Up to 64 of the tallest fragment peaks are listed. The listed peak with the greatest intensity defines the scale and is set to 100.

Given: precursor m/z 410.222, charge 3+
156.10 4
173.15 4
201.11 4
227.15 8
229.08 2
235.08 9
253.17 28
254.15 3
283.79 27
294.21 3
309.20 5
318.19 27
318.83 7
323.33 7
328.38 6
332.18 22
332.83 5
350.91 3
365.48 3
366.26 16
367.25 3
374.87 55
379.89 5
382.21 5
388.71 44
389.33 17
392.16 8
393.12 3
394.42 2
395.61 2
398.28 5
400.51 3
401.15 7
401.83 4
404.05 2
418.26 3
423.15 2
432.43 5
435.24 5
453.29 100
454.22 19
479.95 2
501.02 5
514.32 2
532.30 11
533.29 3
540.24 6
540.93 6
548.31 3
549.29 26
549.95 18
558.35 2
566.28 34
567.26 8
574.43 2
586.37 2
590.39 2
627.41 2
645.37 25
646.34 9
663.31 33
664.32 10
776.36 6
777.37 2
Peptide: MPHSPLISIPH
Probability correct: 99%
Also possible: none
Elemental formula: C56H89N15O14S
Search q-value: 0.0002
Specificity: one end was not made by the enzyme
Order not shown by the fragments: H3-L6, S8-I9
Interpreted peaks:
ion	m/z
y4	453.29
b7 2+ or y7 2+	388.71
y5	566.28
b6	663.31
y2	253.17
y5 2+	283.79
y10 2+	549.29
b6-H2O	645.37
b6 2+	332.18
y4 13C	454.22
y3 or b3	366.26
b5-H2O	532.30
b6 13C	664.32
y2-H2O	235.08
b6-H2O 13C	646.34
y5 13C	567.26
y9 2+	501.02
a2	201.11
y1	156.10
b5-H2O 13C	533.29
b2	229.08

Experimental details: Conditions of this sample: run type: standard; material: synthetic tryptic peptide pool. Tandem mass spectra were obtained on Orbitrap Fusion ETD by means of CID fragmentation. Expect fragment mass errors of up to 0.5 m/z. Sample: chemically synthesised peptides.